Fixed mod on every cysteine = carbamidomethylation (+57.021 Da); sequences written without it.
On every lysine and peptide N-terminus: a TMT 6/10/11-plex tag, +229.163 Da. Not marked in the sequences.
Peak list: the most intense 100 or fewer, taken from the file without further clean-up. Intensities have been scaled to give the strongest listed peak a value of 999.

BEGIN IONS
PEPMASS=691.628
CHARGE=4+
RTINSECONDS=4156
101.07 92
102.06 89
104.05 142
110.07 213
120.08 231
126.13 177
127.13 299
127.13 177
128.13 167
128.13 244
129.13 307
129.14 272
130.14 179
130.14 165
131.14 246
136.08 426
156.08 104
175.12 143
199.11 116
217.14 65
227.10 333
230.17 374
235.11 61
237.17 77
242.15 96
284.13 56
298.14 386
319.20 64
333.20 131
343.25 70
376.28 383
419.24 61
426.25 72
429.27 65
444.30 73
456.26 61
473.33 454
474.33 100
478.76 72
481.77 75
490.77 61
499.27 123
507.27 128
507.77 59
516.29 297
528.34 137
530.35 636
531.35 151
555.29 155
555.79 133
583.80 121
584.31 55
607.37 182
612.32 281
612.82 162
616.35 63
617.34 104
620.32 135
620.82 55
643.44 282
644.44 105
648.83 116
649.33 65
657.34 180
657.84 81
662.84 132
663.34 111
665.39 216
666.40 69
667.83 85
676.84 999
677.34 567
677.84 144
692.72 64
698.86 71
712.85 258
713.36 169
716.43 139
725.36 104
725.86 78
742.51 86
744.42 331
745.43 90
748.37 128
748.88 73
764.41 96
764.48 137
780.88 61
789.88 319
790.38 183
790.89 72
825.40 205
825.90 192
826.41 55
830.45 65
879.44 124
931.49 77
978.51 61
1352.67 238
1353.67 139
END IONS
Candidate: AQVHVSEEGGEPEAMLQVLGPK, 99%
Mods: only the fixed ones
Chemical formula: C115[13C]8H201N29[15N]2O38S
Share of listed intensity explained: 69%
Cleavages seen: 17 of 21
Source protein: Gelsolin (Gsn, P13020)
Position in protein: 254-275
Measured neutral mass: 2762.483 Da
Residues whose order the peaks leave open: A1-Q2, V5-S6, M15-Q17
Fragment annotation: 676.84 -> b11++; 530.35 -> y3+; 677.34 -> b11++ isotope; 473.33 -> y2+; 298.14 -> int(PEA); 376.28 -> y1+; 230.17 -> tag ion; 227.10 -> int(EP); 789.88 -> b13++; 129.13 -> tag reporter; 127.13 -> tag reporter; 643.44 -> y4+; 612.32 -> b10++; 129.14 -> tag reporter; 131.14 -> tag reporter; 128.13 -> tag reporter; 1352.67 -> b11+; 665.39 -> b4+; 110.07 -> H immonium; 825.40 -> b14++; 825.90 -> b14++ isotope; 790.38 -> b13++ isotope; 130.14 -> tag reporter; 126.13 -> tag reporter; 127.13 -> tag reporter; 128.13 -> tag reporter; 130.14 -> tag reporter; 612.82 -> b10++ isotope; 555.29 -> b8++; 531.35 -> y3+ isotope; 677.84 -> b11++ 2nd isotope; 104.05 -> M immonium; 1353.67 -> b11+ isotope; 528.34 -> b3+; 555.79 -> b8++ isotope; 333.20 -> b4++; 583.80 -> b9++; 199.11 -> int(EP-CO); 644.44 -> y4+ isotope; 725.36 -> b12++; 474.33 -> y2+ isotope; 242.15 -> int(LQ); 101.07 -> Q immonium; 102.06 -> E immonium; 742.51 -> y5+; 667.83 -> b11-H2O++; 725.86 -> b12++ isotope; 237.17 -> y2++; 481.77 -> b7-H2O++; 790.89 -> b13++ 2nd isotope; 426.25 -> b6++; 666.40 -> b4+ isotope; 429.27 -> b2+; 780.88 -> b13-H2O++; 490.77 -> b7++; 284.13 -> int(GEP); 826.41 -> b14++ 2nd isotope; 584.31 -> b9++ isotope

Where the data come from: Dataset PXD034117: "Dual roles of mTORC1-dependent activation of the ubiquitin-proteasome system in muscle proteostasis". The sample is from Mus musculus. Recorded for this sample: material: skeletal muscle. The proteins were cleaved with trypsin. MS used: Q Exactive HF.